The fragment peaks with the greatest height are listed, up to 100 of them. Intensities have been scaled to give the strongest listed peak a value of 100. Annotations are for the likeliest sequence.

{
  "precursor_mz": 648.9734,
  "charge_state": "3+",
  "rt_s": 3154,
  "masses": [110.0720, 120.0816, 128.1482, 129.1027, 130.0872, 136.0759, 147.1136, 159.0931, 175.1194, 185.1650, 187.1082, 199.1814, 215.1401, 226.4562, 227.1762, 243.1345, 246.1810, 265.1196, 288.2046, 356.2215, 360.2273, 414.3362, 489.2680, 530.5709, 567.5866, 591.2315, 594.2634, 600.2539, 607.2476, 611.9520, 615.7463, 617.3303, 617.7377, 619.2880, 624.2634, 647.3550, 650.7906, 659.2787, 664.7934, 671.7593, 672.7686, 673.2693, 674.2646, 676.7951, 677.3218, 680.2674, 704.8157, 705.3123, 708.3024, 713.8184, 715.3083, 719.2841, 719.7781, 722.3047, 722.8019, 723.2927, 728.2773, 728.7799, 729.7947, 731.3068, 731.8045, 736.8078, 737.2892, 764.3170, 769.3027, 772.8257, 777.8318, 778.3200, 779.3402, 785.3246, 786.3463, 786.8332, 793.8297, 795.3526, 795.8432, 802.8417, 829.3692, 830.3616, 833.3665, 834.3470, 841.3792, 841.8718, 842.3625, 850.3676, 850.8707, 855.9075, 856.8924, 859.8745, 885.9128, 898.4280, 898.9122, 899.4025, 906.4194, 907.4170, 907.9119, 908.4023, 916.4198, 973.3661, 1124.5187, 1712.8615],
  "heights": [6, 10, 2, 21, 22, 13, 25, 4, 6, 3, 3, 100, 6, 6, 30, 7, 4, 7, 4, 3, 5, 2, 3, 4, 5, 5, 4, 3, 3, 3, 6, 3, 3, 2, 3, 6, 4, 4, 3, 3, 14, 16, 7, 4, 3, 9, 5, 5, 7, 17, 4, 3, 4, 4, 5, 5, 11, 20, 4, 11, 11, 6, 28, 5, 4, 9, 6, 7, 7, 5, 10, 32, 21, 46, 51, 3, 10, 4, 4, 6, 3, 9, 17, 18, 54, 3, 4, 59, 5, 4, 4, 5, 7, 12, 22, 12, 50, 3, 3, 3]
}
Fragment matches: y1 +K (147.1136), y2 +V (246.1810), y3 +N (360.2273), y4 +E (489.2680), y5 +Q (617.3303), y9 (1124.5187), y12^2 +GNM (713.8184), y13^2 +Y (795.3526), y13^3 (530.5709), y14^2 +E (859.8745), y15^2 +L (916.4198), b2 +LL (227.1762), b3 +E (356.2215), y1-H2O (129.1027), y1-NH3 (130.0872), y10-H2O^2 (619.2880), y11-NH3^2 (676.7951), y12-H2O^2 (704.8157), y12-NH3^2 (705.3123), y13-H2O^2 (786.3463), y13-NH3^2 (786.8332), y14-H2O^2 (850.8707), y15-H2O^2 (907.4170), y15-NH3^2 (907.9119), a2 (199.1814), internal LE-CO (215.1401), internal LE (243.1345), immonium Y (136.0759)
Sequences that fit:
1. LLEYGNMLVQEQENVK and a calcium ion in place of two protons (+37.947 Da), position not fixed by the fragments (prob. 0.90)

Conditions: Protein digestion was performed with trypsin. These are HCD spectra.